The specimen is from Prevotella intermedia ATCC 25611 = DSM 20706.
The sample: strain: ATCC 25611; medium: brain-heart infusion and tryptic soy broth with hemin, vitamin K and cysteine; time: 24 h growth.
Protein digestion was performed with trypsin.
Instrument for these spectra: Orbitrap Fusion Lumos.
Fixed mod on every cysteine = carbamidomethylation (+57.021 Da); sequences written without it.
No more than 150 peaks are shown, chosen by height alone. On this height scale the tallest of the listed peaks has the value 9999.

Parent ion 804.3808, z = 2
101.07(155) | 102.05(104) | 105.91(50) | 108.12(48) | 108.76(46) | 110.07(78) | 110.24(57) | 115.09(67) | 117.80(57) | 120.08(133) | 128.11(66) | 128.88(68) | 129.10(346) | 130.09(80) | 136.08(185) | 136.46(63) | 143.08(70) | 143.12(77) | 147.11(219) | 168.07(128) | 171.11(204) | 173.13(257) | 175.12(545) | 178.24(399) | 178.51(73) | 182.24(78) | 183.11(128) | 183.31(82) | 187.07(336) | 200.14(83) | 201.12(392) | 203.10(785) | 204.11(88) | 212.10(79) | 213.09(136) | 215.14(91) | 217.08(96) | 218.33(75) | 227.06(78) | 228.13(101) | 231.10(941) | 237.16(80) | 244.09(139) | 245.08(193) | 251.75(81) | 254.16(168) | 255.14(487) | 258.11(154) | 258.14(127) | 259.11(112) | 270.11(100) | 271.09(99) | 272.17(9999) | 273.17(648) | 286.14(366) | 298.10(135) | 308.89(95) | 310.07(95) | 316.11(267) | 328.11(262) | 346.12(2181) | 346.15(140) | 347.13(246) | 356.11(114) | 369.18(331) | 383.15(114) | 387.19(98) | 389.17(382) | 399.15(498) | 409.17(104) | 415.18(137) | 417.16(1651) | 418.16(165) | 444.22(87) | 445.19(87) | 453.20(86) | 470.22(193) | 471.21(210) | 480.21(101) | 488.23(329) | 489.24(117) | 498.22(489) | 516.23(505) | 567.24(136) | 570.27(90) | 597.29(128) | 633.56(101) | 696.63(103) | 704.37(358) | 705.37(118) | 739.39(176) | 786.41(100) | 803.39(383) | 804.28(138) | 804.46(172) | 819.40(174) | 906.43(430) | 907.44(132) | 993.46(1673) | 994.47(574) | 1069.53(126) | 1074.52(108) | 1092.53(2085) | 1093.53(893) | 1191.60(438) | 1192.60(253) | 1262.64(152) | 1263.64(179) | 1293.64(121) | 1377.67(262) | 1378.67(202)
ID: TEDAVVSSDFLGDPR
Certainty: high, 99%
Modified residues: none | Chemical formula: C68H106N18O27 | Share of listed intensity explained: 80% | Cleavages seen: 11 of 14 | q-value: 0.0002 | Observed mass: 1606.747 Da | Cleavage: one end was not made by the enzyme | Residues whose order the peaks leave open: T1-E2, F10-L11, G12-D13
Peak identities: 102.05 (imm E), 120.08 (imm F), 143.12 (AV-CO internal), 171.11 (AV internal), 175.12 (y1), 187.07 (DA internal), 203.10 (a2), 204.11 (a2+i), 213.09 (b2-H2O), 217.08 (ED-CO internal), 227.06 (ED-H2O internal), 231.10 (b2), 245.08 (ED internal), 254.16 (y2-H2O), 255.14 (y2-NH3), 270.11 (GDP internal), 272.17 (y2), 273.17 (y2+i), 286.14 (DAV internal), 298.10 (EDA-H2O internal), 316.11 (EDA internal), 328.11 (b3-H2O), 346.12 (b3), 347.13 (b3+i), 389.17 (a4), 399.15 (b4-H2O), 415.18 (EDAV internal), 417.16 (b4), 418.16 (b4+i), 444.22 (y4), 488.23 (y9-H2O^2), 498.22 (b5-H2O), 516.23 (b5), 597.29 (b6-H2O), 704.37 (y6), 705.37 (y6+i), 819.40 (y7), 906.43 (y8), 907.44 (y8+i), 993.46 (y9), 994.47 (y9+i), 1074.52 (y10-H2O), 1092.53 (y10), 1093.53 (y10+i), 1191.60 (y11), 1192.60 (y11+i), 1262.64 (y12), 1263.64 (y12+i), 1377.67 (y13), 1378.67 (y13+i)